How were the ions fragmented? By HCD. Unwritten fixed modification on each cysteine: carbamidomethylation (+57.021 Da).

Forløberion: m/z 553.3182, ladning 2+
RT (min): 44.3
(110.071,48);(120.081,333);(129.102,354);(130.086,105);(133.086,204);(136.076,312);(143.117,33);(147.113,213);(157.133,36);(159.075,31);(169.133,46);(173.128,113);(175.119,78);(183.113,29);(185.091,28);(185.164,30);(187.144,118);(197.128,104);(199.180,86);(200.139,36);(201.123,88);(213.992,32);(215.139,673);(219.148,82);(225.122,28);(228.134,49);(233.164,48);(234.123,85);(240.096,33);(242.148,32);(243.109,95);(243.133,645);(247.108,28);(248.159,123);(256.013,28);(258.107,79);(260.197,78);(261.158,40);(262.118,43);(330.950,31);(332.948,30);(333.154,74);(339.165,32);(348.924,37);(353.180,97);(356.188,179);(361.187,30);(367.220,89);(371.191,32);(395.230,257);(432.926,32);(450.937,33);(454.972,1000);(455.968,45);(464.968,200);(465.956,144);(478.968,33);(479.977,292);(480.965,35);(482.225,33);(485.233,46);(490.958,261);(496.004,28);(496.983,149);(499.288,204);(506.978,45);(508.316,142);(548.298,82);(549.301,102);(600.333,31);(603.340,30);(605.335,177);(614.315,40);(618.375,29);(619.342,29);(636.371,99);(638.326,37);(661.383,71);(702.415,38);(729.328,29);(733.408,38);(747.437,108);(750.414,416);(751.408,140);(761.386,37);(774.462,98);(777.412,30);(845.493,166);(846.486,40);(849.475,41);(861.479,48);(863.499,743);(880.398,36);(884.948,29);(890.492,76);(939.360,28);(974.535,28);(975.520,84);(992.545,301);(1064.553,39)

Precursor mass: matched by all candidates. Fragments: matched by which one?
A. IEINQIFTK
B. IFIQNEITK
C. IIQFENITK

Option A.

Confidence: firm, 99%
Peak labels:
120.081,immonium F
129.102,y1-H2O
130.086,y1-NH3
147.113,y1
215.139,a2
225.122,b2-H2O
243.133,b2
248.159,y2
395.230,y3
485.233,EINQ internal
508.316,y4
619.342,y5-NH3
636.371,y5
750.414,y6
845.493,y7-H2O
863.499,y7
974.535,y8-H2O
975.520,y8-NH3
992.545,y8